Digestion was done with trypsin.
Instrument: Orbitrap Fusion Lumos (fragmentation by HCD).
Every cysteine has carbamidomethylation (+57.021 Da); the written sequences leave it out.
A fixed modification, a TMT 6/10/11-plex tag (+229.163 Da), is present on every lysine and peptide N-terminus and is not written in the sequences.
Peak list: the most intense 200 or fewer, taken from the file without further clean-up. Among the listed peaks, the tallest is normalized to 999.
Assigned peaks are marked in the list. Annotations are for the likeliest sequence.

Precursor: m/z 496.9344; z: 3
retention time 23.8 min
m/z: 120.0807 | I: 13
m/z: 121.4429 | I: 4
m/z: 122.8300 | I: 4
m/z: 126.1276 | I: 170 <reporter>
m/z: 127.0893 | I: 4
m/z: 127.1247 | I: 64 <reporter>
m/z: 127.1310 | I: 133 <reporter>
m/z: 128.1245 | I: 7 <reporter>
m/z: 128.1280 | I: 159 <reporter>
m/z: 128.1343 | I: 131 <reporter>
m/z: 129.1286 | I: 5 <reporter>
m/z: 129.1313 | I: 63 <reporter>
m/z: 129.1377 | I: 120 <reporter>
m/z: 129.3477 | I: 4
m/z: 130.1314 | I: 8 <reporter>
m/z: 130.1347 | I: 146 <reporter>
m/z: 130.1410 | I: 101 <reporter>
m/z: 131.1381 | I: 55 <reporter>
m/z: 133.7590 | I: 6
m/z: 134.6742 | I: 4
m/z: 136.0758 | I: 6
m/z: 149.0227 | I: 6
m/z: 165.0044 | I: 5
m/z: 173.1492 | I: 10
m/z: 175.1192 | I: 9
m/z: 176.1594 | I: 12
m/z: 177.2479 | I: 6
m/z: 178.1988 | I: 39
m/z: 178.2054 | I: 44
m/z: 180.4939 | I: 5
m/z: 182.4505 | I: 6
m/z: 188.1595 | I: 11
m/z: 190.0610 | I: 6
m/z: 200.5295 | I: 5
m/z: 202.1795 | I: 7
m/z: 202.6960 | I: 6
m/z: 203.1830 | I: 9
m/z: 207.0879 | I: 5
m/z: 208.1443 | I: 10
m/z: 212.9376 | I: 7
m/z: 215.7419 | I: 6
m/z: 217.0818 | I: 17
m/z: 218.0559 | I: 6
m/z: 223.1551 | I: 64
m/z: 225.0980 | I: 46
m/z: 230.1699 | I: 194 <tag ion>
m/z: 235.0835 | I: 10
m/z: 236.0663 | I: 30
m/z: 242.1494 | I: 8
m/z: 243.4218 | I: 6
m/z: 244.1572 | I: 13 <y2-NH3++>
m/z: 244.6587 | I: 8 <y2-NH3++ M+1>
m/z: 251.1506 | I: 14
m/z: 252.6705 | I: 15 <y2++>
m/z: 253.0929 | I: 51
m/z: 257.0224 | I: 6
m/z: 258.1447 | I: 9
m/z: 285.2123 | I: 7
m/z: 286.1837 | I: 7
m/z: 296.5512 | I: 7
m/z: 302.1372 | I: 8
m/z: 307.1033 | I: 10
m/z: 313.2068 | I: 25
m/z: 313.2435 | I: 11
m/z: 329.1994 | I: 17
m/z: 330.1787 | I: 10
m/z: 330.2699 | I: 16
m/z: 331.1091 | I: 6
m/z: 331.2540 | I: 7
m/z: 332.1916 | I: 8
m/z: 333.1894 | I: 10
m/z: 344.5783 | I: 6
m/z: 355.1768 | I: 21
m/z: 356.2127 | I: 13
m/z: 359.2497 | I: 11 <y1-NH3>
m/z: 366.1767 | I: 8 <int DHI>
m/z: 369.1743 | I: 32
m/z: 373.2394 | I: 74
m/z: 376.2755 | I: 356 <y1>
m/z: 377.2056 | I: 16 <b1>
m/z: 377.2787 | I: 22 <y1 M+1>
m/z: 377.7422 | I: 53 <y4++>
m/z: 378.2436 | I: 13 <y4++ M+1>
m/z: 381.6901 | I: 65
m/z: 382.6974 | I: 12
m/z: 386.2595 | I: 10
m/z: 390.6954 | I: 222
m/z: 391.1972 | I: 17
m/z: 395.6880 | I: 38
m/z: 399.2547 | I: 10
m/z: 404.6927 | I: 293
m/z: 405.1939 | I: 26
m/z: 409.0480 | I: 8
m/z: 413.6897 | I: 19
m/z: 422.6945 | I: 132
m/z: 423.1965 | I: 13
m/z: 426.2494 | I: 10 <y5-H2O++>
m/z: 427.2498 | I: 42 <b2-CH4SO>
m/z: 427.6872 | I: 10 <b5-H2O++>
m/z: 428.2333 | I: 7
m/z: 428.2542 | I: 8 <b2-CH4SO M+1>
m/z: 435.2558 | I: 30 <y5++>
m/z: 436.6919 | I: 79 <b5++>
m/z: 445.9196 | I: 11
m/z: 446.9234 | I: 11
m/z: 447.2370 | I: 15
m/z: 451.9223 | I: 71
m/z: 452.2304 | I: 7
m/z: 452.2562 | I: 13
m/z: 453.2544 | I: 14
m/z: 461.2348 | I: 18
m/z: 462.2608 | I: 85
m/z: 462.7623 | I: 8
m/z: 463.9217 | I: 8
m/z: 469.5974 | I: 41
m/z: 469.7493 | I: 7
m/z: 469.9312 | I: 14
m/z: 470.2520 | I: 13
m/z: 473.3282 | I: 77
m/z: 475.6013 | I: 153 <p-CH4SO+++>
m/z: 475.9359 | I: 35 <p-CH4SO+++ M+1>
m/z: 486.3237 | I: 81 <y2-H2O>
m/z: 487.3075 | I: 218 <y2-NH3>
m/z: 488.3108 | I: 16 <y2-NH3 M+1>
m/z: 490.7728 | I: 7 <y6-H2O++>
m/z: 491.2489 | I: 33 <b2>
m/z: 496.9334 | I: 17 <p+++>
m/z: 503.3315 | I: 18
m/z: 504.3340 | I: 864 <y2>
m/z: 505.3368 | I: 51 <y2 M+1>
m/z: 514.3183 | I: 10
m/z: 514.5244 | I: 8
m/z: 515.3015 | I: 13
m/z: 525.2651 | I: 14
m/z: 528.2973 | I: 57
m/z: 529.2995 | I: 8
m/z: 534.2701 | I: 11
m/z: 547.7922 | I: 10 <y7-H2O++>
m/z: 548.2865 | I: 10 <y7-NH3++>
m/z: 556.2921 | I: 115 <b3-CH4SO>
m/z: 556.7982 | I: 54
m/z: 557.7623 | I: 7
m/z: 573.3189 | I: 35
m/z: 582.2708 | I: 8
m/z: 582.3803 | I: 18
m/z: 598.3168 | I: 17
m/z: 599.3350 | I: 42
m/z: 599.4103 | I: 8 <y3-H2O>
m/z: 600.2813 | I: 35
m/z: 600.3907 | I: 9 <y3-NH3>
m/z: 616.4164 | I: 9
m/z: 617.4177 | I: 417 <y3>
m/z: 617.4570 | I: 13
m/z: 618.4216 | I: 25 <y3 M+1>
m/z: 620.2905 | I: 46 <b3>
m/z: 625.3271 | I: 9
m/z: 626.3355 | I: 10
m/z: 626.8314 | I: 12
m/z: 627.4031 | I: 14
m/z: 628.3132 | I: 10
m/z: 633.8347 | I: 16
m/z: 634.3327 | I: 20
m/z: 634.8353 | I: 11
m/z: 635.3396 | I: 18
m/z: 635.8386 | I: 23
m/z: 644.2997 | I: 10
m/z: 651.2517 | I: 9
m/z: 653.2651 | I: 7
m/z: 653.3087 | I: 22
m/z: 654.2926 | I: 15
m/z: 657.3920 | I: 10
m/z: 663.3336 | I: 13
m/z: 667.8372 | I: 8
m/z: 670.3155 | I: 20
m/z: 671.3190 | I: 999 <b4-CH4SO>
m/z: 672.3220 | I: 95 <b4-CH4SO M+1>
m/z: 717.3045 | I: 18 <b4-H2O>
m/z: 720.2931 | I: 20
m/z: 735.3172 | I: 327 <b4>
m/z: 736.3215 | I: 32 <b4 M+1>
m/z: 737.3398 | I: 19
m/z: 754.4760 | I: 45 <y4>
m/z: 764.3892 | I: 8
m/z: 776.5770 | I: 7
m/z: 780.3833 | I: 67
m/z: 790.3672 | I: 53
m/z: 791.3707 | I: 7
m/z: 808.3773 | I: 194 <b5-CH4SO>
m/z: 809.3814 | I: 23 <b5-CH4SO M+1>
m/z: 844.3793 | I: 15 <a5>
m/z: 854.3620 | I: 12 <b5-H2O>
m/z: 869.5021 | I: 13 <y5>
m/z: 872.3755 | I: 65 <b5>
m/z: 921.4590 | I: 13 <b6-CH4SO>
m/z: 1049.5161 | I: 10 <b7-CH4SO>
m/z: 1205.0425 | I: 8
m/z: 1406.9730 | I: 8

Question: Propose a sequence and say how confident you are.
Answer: M[Oxidation]NEDHIQK
P(correct): 0.99

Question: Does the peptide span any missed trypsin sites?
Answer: No missed cleavages.

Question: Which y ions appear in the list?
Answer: y1, y2, y3, y4 and y5.